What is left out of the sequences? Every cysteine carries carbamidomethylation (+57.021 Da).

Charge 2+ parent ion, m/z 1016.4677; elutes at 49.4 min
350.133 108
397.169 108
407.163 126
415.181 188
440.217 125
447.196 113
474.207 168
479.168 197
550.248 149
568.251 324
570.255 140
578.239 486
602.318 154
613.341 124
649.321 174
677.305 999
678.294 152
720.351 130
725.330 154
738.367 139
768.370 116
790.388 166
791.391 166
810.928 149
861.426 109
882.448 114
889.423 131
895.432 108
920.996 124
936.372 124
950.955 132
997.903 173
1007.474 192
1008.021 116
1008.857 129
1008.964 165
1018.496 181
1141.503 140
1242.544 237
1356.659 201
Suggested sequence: VEDAYVLTCNVSLEYEK
Match confidence: fairly high
Mods: only the fixed ones; Monoisotopic mass: 2030.9507 Da; Precursor mass error: -14.7 ppm; Intensity explained: 49%; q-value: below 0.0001; Stretches of unproven order: V1-A4, C9-V11, S12-L13, E14-K17
Peak assignments:
int(DAY) 350.13
b(4)-18 397.17
b(4) 415.18
int(EDAY) 479.17
y(4)-18 550.25
y(4) 568.25
b(5) 578.24
b(6) 677.31
y(6) 768.37
b(7) 790.39
b(7) iso1 791.39
precursor-18^2 1007.47
y(9) 1141.50
y(10) 1242.54

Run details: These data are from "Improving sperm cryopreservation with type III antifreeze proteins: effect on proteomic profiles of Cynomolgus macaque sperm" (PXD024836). Sample conditions: organism: Macaca fascicularis; material: sperm. Cleavage enzyme: trypsin. Measured on timsTOF Pro.